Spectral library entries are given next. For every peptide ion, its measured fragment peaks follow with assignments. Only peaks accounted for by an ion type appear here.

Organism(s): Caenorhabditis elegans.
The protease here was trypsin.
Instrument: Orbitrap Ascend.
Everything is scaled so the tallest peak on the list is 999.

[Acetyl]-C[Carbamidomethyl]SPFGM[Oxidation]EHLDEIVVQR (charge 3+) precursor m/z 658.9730
110.071 22 immonium H
120.081 29 immonium F
133.043 20 immonium C(cam)
175.053 84 a1
175.119 58 y1
203.048 19 b1
217.133 35 int PF-CO
245.128 21 int PF
262.086 60 a2
272.070 164 b2-H2O
290.080 77 b2
303.177 26 y2
402.246 67 y3
501.315 77 y4
554.808 30 y9²⁺
562.615 158 y14³⁺
562.949 183 y14³⁺ iso1
591.625 21 y15³⁺
591.962 36 y15³⁺ iso1
614.396 56 y5
652.970 20 precursor-H2O³⁺
653.303 34 precursor-NH3³⁺
689.359 72 y12-CH4SO²⁺
712.348 41 y12-H2O²⁺
715.287 25 int PFGM[Oxidation]EH
721.359 119 y12²⁺
721.860 124 y12²⁺ iso1
743.440 73 y6
762.895 53 y13-CH4SO²⁺
763.393 58 y13-CH4SO²⁺ iso1
794.894 104 y13²⁺
795.395 124 y13²⁺ iso1
811.420 284 y14-CH4SO²⁺
834.415 41 y14-H2O²⁺
843.418 861 y14²⁺
843.920 999 y14²⁺ iso1
858.467 136 y7
886.934 73 y15²⁺
887.435 91 y15²⁺ iso1
971.551 110 y8
1108.610 79 y9
1237.655 26 y10
P(correct): 90%

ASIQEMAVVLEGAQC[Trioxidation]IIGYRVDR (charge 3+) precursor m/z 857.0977
175.119 114 y1
242.150 49 int IQ
254.150 67 b3-H2O
258.108 42 int QE
273.161 332 y4²⁺
290.146 111 y2
354.693 104 y5²⁺
377.194 30 int GYR
383.203 999 y6²⁺
389.148 39 int QEM
389.213 178 y3
439.746 715 y7²⁺
496.288 141 y8²⁺
545.314 75 y4
571.785 44 y9²⁺
642.297 45 b6-H2O
699.841 73 y12²⁺
731.338 36 b7
747.386 97 y6-H2O
764.360 36 y13²⁺
765.401 214 y6
812.394 29 b8-H2O
820.903 78 y14²⁺
830.408 89 b8
860.470 54 y7-H2O
870.441 49 y15²⁺
878.482 128 y7
911.466 53 b9-H2O
912.438 31 b9-NH3
929.472 77 b9
1042.558 34 b10
1142.558 140 y9
1171.592 37 b11
1270.616 42 y10
1398.675 120 y12
1527.713 62 y13
1640.811 53 y14
P(correct): 90%